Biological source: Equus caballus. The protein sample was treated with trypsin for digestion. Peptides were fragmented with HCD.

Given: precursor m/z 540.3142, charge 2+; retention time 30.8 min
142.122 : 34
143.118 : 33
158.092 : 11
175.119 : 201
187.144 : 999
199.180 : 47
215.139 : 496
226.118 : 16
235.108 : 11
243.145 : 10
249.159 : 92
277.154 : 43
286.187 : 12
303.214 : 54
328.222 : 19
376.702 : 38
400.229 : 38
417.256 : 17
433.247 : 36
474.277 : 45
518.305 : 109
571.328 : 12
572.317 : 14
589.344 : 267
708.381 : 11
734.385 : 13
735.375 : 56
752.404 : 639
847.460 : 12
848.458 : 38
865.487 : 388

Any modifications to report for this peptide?
No modification to report.

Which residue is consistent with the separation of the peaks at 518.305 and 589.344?
The spacing of 71.039 matches alanine (A), whose residue mass is 71.037.

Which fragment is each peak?
175.119 y1 +R, 303.214 y2 +K, 417.256 y3 +N, 518.305 y4 +T, 589.344 y5 +A, 752.404 y6 +Y, 376.702 y6²⁺, 865.487 y7 +I, 433.247 y7²⁺, 215.139 b2 +TL, 328.222 b3 +I, 158.092 y1-NH3, 286.187 y2-NH3, 400.229 y3-NH3, 571.328 y5-H2O, 572.317 y5-NH3, 735.375 y6-NH3, 848.458 y7-NH3, 187.144 a2, 235.108 int YA, 243.145 int NK, 249.159 int IY-CO, 277.154 int IY

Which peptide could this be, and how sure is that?
1. TLIYATNKR | confident

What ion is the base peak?
Peak at m/z 187.144, assigned a2: the first 2 residues (TL), charge 1+, minus CO.

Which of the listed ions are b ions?
b2 and b3.

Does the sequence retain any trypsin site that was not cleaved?
Count: 1. Location: after K8.